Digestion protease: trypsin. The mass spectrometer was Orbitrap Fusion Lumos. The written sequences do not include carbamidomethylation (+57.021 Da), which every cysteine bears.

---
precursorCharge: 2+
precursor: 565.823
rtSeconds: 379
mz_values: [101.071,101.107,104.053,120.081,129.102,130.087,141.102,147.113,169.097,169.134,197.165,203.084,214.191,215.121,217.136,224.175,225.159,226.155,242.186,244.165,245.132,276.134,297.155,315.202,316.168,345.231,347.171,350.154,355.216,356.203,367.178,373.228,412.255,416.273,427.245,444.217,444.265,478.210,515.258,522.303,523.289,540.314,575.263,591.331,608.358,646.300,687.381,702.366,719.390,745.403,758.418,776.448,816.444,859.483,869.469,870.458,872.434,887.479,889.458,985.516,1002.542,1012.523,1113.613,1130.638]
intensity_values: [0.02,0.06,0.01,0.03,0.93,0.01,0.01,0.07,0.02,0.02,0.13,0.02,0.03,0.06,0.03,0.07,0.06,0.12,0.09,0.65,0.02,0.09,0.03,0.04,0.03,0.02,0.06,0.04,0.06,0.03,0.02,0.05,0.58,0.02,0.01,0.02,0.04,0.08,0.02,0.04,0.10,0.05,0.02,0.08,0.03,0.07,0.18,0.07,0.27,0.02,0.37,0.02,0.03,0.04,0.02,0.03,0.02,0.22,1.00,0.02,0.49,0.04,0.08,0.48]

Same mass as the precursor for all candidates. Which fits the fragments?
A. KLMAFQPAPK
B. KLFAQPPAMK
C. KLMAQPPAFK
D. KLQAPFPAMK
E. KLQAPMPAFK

Answer: A
Tally of matched b and y ions: 16 for A, 5 for B, 8 for C, 6 for D and 5 for E.

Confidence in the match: confident, 99%
Interpreted peaks: 101.07 (Q immonium), 101.11 (a1), 104.05 (M immonium), 120.08 (F immonium), 129.10 (y1-H2O), 130.09 (y1-NH3), 141.10 (PA-CO internal), 147.11 (y1), 169.10 (PA internal), 203.08 (MA internal), 214.19 (a2), 217.14 (LM-CO internal), 224.18 (b2-H2O), 225.16 (b2-NH3), 226.16 (y2-H2O), 242.19 (b2), 244.17 (y2), 245.13 (LM internal), 276.13 (FQ internal), 297.16 (QPA internal), 315.20 (y3), 316.17 (LMA internal), 345.23 (a3), 347.17 (AFQ internal), 350.15 (MAF internal), 355.22 (b3-H2O), 356.20 (b3-NH3), 373.23 (b3), 412.26 (y4), 444.27 (b4), 478.21 (MAFQ internal), 523.29 (y5-NH3), 540.31 (y5), 591.33 (b5), 687.38 (y6), 702.37 (b6-NH3), 719.39 (b6), 758.42 (y7), 816.44 (b7), 859.48 (a8), 869.47 (b8-H2O), 870.46 (b8-NH3), 872.43 (y8-NH3), 887.48 (b8), 889.46 (y8), 985.52 (y9-NH3), 1002.54 (y9), 1130.64 (precursor)